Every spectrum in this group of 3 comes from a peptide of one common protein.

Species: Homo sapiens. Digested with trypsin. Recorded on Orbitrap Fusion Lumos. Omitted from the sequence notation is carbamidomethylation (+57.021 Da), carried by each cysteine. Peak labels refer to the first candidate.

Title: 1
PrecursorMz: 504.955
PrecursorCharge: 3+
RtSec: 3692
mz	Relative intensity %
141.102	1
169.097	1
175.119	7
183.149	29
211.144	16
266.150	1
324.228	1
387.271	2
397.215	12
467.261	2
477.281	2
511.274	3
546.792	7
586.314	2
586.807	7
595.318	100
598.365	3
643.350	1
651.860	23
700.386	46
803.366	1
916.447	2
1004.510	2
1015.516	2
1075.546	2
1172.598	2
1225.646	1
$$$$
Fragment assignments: 595.32 (y10++) | 700.39 (y12++) | 183.15 (a2) | 651.86 (y11++) | 211.14 (b2) | 397.22 (y10+++) | 546.79 (y9++) | 586.81 (y10-NH3++) | 175.12 (y1) | 511.27 (y8++) | 1172.60 (y10-NH3) | 387.27 (y3) | 467.26 (y12+++) | 586.31 (y10-H2O++) | 1075.55 (y9-NH3) | 1004.51 (y8-NH3) | 643.35 (y11-NH3++) | 324.23 (b3) | 141.10 (internal-PA-CO) | 169.10 (internal-PA)
Sequence: IPLPAGYREEIVR (0.99)

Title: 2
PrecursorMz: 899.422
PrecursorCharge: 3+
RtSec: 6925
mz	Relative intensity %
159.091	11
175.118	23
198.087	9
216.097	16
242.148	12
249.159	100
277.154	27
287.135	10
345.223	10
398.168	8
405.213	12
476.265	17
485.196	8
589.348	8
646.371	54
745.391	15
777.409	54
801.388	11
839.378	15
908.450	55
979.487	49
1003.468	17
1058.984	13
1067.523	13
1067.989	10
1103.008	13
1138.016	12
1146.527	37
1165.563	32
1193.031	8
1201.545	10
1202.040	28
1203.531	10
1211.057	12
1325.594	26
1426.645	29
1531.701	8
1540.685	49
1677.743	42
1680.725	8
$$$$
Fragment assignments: 249.16 (a2) | 908.45 (y8) | 777.41 (y7) | 646.37 (y6) | 1540.69 (y13) | 979.49 (y9) | 1677.74 (y14) | 1146.53 (y20++) | 1165.56 (y10) | 1426.65 (y12) | 1202.04 (y21-NH3++) | 277.15 (b2) | 1325.59 (y11) | 175.12 (y1) | 1003.47 (y17++) | 476.27 (y4) | 216.10 (internal-QS) | 839.38 (y14++) | 1058.98 (y18-NH3++) | 1103.01 (y19++) | 405.21 (b3) | 1138.02 (y20-NH3++) | 242.15 (internal-LQ) | 159.09 (Imm-W) | 1203.53 (b21-NH3++) | 345.22 (y3) | 1201.55 (y21-H2O++) | 287.14 (internal-QSA) | 198.09 (internal-QS-H2O) | 589.35 (y5) | 1531.70 (b13)
Sequence: YLQSAQSQIHNTCWAMMGLMAVR (0.99)

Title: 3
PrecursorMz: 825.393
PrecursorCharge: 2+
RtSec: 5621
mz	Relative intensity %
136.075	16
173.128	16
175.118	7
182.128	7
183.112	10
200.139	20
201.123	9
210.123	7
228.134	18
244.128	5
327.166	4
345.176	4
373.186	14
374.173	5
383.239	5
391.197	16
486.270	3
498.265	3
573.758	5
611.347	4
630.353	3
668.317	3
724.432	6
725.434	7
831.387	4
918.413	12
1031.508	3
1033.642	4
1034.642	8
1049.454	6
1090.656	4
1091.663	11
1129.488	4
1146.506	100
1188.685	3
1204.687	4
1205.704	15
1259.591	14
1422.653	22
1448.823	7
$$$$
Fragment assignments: 1146.51 (y9) | 1422.65 (y11) | 200.14 (a2) | 228.13 (b2) | 391.20 (b3) | 136.08 (Imm-Y) | 1259.59 (y10) | 373.19 (b3-H2O) | 918.41 (y7) | 175.12 (y1) | 210.12 (b2-H2O) | 1049.45 (y8) | 573.76 (y9++) | 374.17 (b3-NH3) | 831.39 (y6) | 1129.49 (y9-NH3) | 486.27 (b4-H2O) | 668.32 (y5)
Sequence: QVYLPMSYCYAVR (0.99)
Looks chimeric with: TVSGVNGPLVILDHVK (2+, m/z 824.47): 201.12 (b2) | 345.18 (b4) | 383.24 (y3) | 498.27 (y4) | 611.35 (y5) | 724.43 (y6) | 1033.64 (y9) | 1090.66 (y10)

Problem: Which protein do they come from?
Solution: Lanosterol synthase (LSS, P48449).

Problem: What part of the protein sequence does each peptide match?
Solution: IPLPAGYREEIVR (117-129), QVYLPMSYCYAVR (235-247), YLQSAQSQIHNTCWAMMGLMAVR (641-663).

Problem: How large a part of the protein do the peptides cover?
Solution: The covered part amounts to 49 of 732 residues (7%).